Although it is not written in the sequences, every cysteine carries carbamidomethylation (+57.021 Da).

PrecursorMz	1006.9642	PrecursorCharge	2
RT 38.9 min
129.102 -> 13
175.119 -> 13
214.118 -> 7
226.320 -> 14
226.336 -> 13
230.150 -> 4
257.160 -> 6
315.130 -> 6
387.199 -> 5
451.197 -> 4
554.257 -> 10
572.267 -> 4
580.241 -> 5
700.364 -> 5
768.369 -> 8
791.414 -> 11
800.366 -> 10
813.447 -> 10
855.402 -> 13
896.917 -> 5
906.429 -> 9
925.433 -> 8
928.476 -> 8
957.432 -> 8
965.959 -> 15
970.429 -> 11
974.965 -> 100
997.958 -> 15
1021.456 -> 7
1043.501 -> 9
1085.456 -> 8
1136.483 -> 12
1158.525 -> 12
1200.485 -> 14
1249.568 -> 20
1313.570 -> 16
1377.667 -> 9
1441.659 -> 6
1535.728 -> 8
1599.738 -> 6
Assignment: VGGAEGTKLDDDFKEM[Oxidation]ER
Conf.: 99%
Mods: oxidation on M16
Molecular formula: C83H133N23O33S
Matched intensity: 86%
Bonds covered: 12 of 17
Protein: Endophilin-A1 (Sh3gl2, O35179)
Species: Rattus norvegicus
Observed mass: 2011.914 Da
Stretches of unproven order: A4-E5, G6-T7, F13-K14, M16-E17
Peaks accounted for: 175.119 = y1, 451.197 = y3, 580.241 = y4, 855.402 = y6, 970.429 = y7, 1085.456 = y8, 1200.485 = y9, 1313.570 = y10, 1441.659 = y11, 1599.738 = y13, 800.366 = y13++, 957.432 = y17++, 214.118 = b3, 572.267 = b7, 700.364 = b8, 813.447 = b9, 928.476 = b10, 1043.501 = b11, 1158.525 = b12, 387.199 = y3-CH4SO, 906.429 = y7-CH4SO, 1021.456 = y8-CH4SO, 1136.483 = y9-CH4SO, 1249.568 = y10-CH4SO, 1377.667 = y11-CH4SO, 1535.728 = y13-CH4SO, 768.369 = y13-CH4SO++, 925.433 = y17-CH4SO++, 554.257 = b7-H2O, 129.102 = a2, 974.965 = precursor-CH4SO++, 997.958 = precursor-H2O++, 230.150 = int TK, 315.130 = int GGAE

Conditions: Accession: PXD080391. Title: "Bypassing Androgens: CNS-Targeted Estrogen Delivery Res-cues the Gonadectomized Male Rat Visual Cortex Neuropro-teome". Organism: Rattus norvegicus. Recorded for this sample: strain: Brown Norway; material: visual cortex; treatment: orchiectomy. The enzyme used for digestion was trypsin. These spectra were measured on Orbitrap Exploris 480.